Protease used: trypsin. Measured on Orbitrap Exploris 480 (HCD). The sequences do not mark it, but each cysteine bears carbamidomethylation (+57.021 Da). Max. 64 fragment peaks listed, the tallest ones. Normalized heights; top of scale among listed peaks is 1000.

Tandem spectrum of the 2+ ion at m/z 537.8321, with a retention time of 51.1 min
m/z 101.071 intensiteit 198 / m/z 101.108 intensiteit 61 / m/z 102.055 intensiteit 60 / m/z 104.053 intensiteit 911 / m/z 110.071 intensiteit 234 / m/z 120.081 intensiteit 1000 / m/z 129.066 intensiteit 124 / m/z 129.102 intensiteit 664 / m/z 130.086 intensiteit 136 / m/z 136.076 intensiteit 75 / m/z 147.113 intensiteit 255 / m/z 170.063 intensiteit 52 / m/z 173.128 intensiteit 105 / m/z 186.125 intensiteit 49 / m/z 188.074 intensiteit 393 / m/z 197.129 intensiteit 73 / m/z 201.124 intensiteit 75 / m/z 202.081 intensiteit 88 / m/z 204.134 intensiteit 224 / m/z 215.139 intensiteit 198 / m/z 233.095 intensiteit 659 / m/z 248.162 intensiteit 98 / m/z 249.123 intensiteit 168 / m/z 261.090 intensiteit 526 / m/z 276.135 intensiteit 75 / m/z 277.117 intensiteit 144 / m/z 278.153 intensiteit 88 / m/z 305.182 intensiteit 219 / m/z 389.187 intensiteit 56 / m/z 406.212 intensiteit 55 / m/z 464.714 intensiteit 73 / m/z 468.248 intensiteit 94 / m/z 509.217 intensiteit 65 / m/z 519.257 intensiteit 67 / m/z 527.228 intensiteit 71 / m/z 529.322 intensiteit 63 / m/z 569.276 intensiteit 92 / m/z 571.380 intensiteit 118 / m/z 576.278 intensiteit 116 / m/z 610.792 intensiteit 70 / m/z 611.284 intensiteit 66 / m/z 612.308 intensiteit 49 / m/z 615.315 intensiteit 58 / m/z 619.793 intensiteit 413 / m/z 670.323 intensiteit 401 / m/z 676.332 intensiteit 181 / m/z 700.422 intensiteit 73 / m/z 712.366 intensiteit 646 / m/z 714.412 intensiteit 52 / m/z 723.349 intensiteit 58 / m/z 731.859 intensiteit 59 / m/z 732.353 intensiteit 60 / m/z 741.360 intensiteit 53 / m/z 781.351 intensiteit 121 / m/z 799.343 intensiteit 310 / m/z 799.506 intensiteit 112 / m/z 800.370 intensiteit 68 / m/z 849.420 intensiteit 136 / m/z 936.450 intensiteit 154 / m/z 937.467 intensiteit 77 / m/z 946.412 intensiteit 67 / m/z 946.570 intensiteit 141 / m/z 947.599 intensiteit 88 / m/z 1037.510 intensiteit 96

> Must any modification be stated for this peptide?
The answer is no.

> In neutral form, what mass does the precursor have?
Using (m/z − 1.00728) × 2, the mass is 1073.650 Da.

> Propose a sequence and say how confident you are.
KFVEPLITK 99%

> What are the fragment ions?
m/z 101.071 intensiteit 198 unassigned / m/z 101.108 intensiteit 61 a1 / m/z 102.055 intensiteit 60 imm(E) / m/z 104.053 intensiteit 911 unassigned / m/z 110.071 intensiteit 234 unassigned / m/z 120.081 intensiteit 1000 imm(F) / m/z 129.066 intensiteit 124 unassigned / m/z 129.102 intensiteit 664 y1-H2O / m/z 130.086 intensiteit 136 y1-NH3 / m/z 136.076 intensiteit 75 unassigned / m/z 147.113 intensiteit 255 y1 / m/z 170.063 intensiteit 52 unassigned / m/z 173.128 intensiteit 105 unassigned / m/z 186.125 intensiteit 49 unassigned / m/z 188.074 intensiteit 393 unassigned / m/z 197.129 intensiteit 73 unassigned / m/z 201.124 intensiteit 75 unassigned / m/z 202.081 intensiteit 88 unassigned / m/z 204.134 intensiteit 224 unassigned / m/z 215.139 intensiteit 198 unassigned / m/z 233.095 intensiteit 659 unassigned / m/z 248.162 intensiteit 98 y2 / m/z 249.123 intensiteit 168 unassigned / m/z 261.090 intensiteit 526 unassigned / m/z 276.135 intensiteit 75 unassigned / m/z 277.117 intensiteit 144 unassigned / m/z 278.153 intensiteit 88 unassigned / m/z 305.182 intensiteit 219 unassigned / m/z 389.187 intensiteit 56 unassigned / m/z 406.212 intensiteit 55 unassigned / m/z 464.714 intensiteit 73 unassigned / m/z 468.248 intensiteit 94 unassigned / m/z 509.217 intensiteit 65 unassigned / m/z 519.257 intensiteit 67 unassigned / m/z 527.228 intensiteit 71 unassigned / m/z 529.322 intensiteit 63 prec-NH3 2+ / m/z 569.276 intensiteit 92 unassigned / m/z 571.380 intensiteit 118 y5 / m/z 576.278 intensiteit 116 unassigned / m/z 610.792 intensiteit 70 unassigned / m/z 611.284 intensiteit 66 unassigned / m/z 612.308 intensiteit 49 unassigned / m/z 615.315 intensiteit 58 unassigned / m/z 619.793 intensiteit 413 unassigned / m/z 670.323 intensiteit 401 unassigned / m/z 676.332 intensiteit 181 unassigned / m/z 700.422 intensiteit 73 y6 / m/z 712.366 intensiteit 646 unassigned / m/z 714.412 intensiteit 52 b6 / m/z 723.349 intensiteit 58 unassigned / m/z 731.859 intensiteit 59 unassigned / m/z 732.353 intensiteit 60 unassigned / m/z 741.360 intensiteit 53 unassigned / m/z 781.351 intensiteit 121 unassigned / m/z 799.343 intensiteit 310 unassigned / m/z 799.506 intensiteit 112 y7 / m/z 800.370 intensiteit 68 unassigned / m/z 849.420 intensiteit 136 unassigned / m/z 936.450 intensiteit 154 unassigned / m/z 937.467 intensiteit 77 unassigned / m/z 946.412 intensiteit 67 unassigned / m/z 946.570 intensiteit 141 y8 / m/z 947.599 intensiteit 88 unassigned / m/z 1037.510 intensiteit 96 unassigned
Likely co-fragmented peptide: MEISNTSHPFYTGK [z=3] - 204.134 -> y2; 261.090 -> b2; 305.182 -> y3; 468.248 -> y4; 615.315 -> y5; 712.366 -> y6; 849.420 -> y7; 1037.510 -> y9